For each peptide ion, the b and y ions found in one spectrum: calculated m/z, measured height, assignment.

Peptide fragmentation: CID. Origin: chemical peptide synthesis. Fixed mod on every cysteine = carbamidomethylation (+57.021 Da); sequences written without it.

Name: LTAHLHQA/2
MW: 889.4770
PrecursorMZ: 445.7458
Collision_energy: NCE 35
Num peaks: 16
215.14 130 b2
218.11 130 y2
303.16 60 y5²⁺
337.19 60 b6²⁺
338.68 370 y6²⁺
355.17 80 y3
389.20 200 y7²⁺
401.22 999 b7²⁺
423.24 270 b4
468.26 120 y4
536.32 40 b5
605.32 140 y5
673.38 280 b6
676.35 200 y6
777.40 40 y7
801.44 10 b7

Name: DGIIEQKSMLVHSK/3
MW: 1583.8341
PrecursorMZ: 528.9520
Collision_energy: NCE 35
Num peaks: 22
234.14 20 y2
286.14 100 b3
292.18 10 y5²⁺
371.20 40 y3
399.22 20 b4
436.23 20 b8²⁺
465.27 20 y8²⁺
470.27 80 y4
501.75 30 b9²⁺
558.29 20 b10²⁺
583.36 110 y5
593.82 130 y10²⁺
650.36 999 y11²⁺
656.33 20 b6
676.36 40 b12²⁺
706.90 70 y12²⁺
714.40 30 y6
719.87 20 b13²⁺
735.41 10 y13²⁺
801.43 30 y7
871.45 20 b8
1002.49 20 b9

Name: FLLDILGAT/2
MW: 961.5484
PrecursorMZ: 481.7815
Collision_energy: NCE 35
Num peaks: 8
248.12 131 y3
261.16 184 b2
361.21 118 y4
474.29 53 y5
602.35 223 b5
702.40 184 y7
715.44 999 b6
843.50 500 b8

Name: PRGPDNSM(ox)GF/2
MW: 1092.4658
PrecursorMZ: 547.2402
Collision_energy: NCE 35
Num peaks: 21
166.09 70 y1
223.11 160 y2
254.16 190 b2
311.18 20 b3
319.16 10 b6²⁺
362.67 30 b7²⁺
370.14 160 y3
408.24 10 b4
436.19 280 b8²⁺
457.18 110 y4
464.70 230 b9²⁺
498.71 20 y9²⁺
523.26 999 b5
571.22 330 y5
637.31 300 b6
724.34 150 b7
783.30 30 y7
840.32 220 y8
871.37 190 b8
928.39 60 b9
996.42 20 y9

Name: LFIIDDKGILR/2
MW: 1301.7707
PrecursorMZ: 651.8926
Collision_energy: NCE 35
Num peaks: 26
261.16 659 b2
288.20 60 y2
293.71 20 y5²⁺
351.22 40 y6²⁺
374.24 370 b3
401.29 20 y3
408.73 90 y7²⁺
423.24 10 b7²⁺
451.75 20 b8²⁺
458.31 310 y4
465.27 390 y8²⁺
487.33 60 b4
521.82 999 y9²⁺
564.84 20 b10²⁺
586.40 559 y5
595.35 300 y10²⁺
602.35 100 b5
701.43 350 y6
717.38 120 b6
816.46 829 y7
845.48 20 b7
902.50 20 b8
929.54 809 y8
1015.58 30 b9
1042.63 330 y9
1128.67 90 b10

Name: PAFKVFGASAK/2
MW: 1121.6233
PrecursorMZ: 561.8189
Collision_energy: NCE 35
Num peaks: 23
169.10 120 b2
218.15 30 y2
305.18 80 y3
316.17 250 b3
376.22 30 y4
404.24 60 y8²⁺
433.24 220 y5
444.26 300 b4
453.25 20 b9²⁺
477.77 470 y9²⁺
488.77 20 b10²⁺
513.29 360 y10²⁺
543.33 300 b5
580.31 699 y6
679.38 999 y7
690.40 100 b6
747.42 20 b7
807.47 390 y8
818.46 90 b8
905.49 50 b9
954.54 390 y9
976.53 130 b10
1025.58 70 y10

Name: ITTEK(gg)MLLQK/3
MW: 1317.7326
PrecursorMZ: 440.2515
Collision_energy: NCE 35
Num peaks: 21
147.11 40 y1
215.14 140 b2
251.17 40 y4²⁺
275.17 50 y2
316.19 20 b3
316.69 40 y5²⁺
344.19 50 b5²⁺
388.26 400 y3
409.71 120 b6²⁺
445.23 20 b4
466.25 140 b7²⁺
501.34 270 y4
502.28 80 y7²⁺
522.79 50 b8²⁺
552.81 999 y8²⁺
586.82 90 b9²⁺
603.33 440 y9²⁺
632.38 130 y5
687.37 30 b5
818.41 50 b6
931.49 20 b7

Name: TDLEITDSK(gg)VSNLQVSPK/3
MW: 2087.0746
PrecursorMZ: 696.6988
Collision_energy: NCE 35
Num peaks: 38
215.64 10 y4²⁺
217.08 60 b2
244.17 50 y2
330.17 90 b3
331.20 190 y3
336.21 10 y6²⁺
393.23 10 y7²⁺
430.27 70 y4
436.75 30 y8²⁺
459.21 180 b4
486.28 60 y9²⁺
558.32 130 y5
559.27 50 b9²⁺
572.29 200 b5
607.35 60 y10²⁺
608.81 90 b10²⁺
650.86 110 y11²⁺
652.32 100 b11²⁺
671.41 130 y6
673.34 100 b6
708.38 100 y12²⁺
709.34 20 b12²⁺
758.90 869 y13²⁺
765.89 40 b13²⁺
785.45 130 y7
788.37 60 b7
815.44 999 y14²⁺
829.92 50 b14²⁺
872.48 350 y8
875.40 30 b8
879.45 90 b15²⁺
879.97 849 y15²⁺
922.97 80 b16²⁺
936.51 629 y16²⁺
971.55 110 y9
994.02 80 y17²⁺
1117.54 30 b9
1216.61 30 b10

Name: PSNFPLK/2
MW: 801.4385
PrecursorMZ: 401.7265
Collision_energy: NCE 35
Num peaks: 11
147.11 170 y1
185.09 210 b2
260.20 70 y2
299.14 90 b3
357.25 320 y3
446.20 200 b4
504.32 170 y4
543.26 90 b5
618.36 689 y5
656.34 270 b6
705.39 999 y6

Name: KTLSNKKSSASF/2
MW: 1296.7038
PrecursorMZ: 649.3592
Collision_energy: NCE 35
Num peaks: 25
230.15 19 b2
253.12 113 y2
324.16 19 y3
343.23 38 b3
400.75 57 b7²⁺
444.27 38 b8²⁺
478.25 94 y9²⁺
487.79 75 b9²⁺
498.22 38 y5
523.30 452 b10²⁺
534.79 189 y10²⁺
544.31 38 b5
566.82 867 b11²⁺
585.31 999 y11²⁺
626.31 358 y6
672.40 151 b6
754.41 75 y7
800.50 226 b7
868.45 151 y8
887.53 38 b8
955.48 245 y9
974.56 75 b9
1045.60 94 b10
1068.57 245 y10
1169.62 151 y11